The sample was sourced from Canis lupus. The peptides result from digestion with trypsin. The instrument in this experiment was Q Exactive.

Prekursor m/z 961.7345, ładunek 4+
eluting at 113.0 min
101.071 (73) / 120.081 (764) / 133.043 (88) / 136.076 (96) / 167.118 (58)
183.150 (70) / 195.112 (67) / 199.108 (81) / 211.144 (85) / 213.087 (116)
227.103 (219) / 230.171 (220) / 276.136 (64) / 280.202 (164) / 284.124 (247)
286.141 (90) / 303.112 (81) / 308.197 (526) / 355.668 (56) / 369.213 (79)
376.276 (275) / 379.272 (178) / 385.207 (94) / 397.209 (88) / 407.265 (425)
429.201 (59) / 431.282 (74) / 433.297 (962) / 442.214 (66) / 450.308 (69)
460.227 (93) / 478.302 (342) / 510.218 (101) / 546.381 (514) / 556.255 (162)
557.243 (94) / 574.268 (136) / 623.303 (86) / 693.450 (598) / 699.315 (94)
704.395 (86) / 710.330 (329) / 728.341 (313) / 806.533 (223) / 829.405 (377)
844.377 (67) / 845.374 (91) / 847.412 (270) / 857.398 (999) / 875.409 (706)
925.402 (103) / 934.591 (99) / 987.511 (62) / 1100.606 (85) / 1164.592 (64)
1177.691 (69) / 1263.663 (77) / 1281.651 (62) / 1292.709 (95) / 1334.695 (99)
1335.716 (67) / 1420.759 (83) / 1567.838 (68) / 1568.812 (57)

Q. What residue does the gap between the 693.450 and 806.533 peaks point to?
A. Here the gap is 113.083, a match for leucine or isoleucine (L/I) with its residue mass of 113.084.

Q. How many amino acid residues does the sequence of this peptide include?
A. 31 amino acid residues.

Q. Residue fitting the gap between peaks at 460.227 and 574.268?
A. Spacing 114.041 -> asparagine (N), residue mass 114.043.

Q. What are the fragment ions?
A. 376.276 = y(1) +K(+229.16), 433.297 = y(2) +G, 546.381 = y(3) +L, 693.450 = y(4) +F, 806.533 = y(5) +L, 934.591 = y(6) +Q, 1292.709 = y(9) +DNE, 1420.759 = y(10) +Q, 1567.838 = y(11) +F, 460.227 = b(2) +(+229.16)-DD, 574.268 = b(3) +N, 728.341 = b(5) +PG, 875.409 = b(6) +F, 442.214 = b(2)-H2O, 556.255 = b(3)-H2O, 557.243 = b(3)-NH3, 710.330 = b(5)-H2O, 857.398 = b(6)-H2O, 1164.592 = b(9)-H2O, 1263.663 = b(10)-H2O, 1334.695 = b(11)-H2O, 847.412 = a(6), 167.118 = int. PP-CO, 183.150 = int. PL-CO, 195.112 = int. PP, 199.108 = int. PE-CO, 211.144 = int. PL, 213.087 = int. PD, 227.103 = int. PE, 276.136 = int. FQ, 284.124 = int. PDA, 303.112 = int. C(+57.02)AA, 308.197 = int. PPL, 397.209 = int. VAPE, 407.265 = int. PPLV, 478.302 = int. PPLVA, 510.218 = int. PEPDA, 623.303 = int. PEPDAL, 101.071 = immonium Q, 120.081 = immonium F, 133.043 = immonium C(cam), 230.171 = cleaved tag

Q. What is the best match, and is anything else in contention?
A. (+229.16)-DDNPGFPPLVAPEPDALC(+57.02)AAFQDNEQLFLGK(+229.16) (0.99)

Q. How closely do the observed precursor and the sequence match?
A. With a calculated m/z of 961.7381, the error comes to -3.7 ppm.

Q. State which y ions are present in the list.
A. y1, y2, y3, y4, y5, y6, y9, y10 and y11.

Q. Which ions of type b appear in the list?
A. b2, b3, b5 and b6.